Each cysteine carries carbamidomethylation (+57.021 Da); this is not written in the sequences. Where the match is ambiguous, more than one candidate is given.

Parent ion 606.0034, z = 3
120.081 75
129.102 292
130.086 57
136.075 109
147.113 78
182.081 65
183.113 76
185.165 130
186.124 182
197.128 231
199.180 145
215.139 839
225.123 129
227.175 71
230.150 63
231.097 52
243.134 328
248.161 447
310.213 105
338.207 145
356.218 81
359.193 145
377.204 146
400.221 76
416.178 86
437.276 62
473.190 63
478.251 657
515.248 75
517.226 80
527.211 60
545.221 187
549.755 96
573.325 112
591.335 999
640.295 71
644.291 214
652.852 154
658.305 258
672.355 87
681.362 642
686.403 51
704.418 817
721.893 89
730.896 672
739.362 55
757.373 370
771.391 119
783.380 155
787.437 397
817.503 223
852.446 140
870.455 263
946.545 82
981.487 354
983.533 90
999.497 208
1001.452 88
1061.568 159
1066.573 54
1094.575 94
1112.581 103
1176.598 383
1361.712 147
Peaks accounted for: 147.113 (y1) | 248.161 (y2) | 377.204 (y3) | 478.251 (y4) | 591.335 (y5) | 704.418 (y6) | 817.503 (y7) | 946.545 (y8) | 1061.568 (y9) | 1176.598 (y10) | 652.852 (y11 2+) | 1361.712 (y12) | 681.362 (y12 2+) | 730.896 (y13 2+) | 787.437 (y14 2+) | 243.134 (b2) | 356.218 (b3) | 870.455 (b8) | 999.497 (b9) | 1112.581 (b10) | 129.102 (y1-H2O) | 130.086 (y1-NH3) | 230.150 (y2-H2O) | 359.193 (y3-H2O) | 573.325 (y5-H2O) | 686.403 (y6-H2O) | 672.355 (y12-H2O 2+) | 721.893 (y13-H2O 2+) | 225.123 (b2-H2O) | 338.207 (b3-H2O) | 437.276 (b4-H2O) | 852.446 (b8-H2O) | 981.487 (b9-H2O) | 1094.575 (b10-H2O) | 215.139 (a2) | 186.124 (int. GK) | 199.180 (int. LI-CO) | 227.175 (int. LI) | 231.097 (int. TE) | 400.221 (int. VGKD) | 416.178 (int. GKDD) | 473.190 (int. DDEL)
Best match: ELIVGKDDELLLTETK
Confidence in the match: secure
PTMs: none; Chemical formula: C80H138N18O29; Monoisotopic mass: 1814.9877 Da; Error: +0.4 ppm; Protein: NAD(P)-binding domain-containing protein (KIW84_076528, A0A9D5A2H6); Position in protein: 217-232; Order not shown by the fragments: E1-L2

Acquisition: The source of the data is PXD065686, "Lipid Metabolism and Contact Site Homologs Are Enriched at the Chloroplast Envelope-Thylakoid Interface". Organism: Lathyrus oleraceus. Sample details: material: chloroplast membrane fraction; extract: sucrose gradient membrane fraction, in-gel tryptic digest. Peptides were generated by digestion with trypsin. Instrument | Orbitrap Eclipse.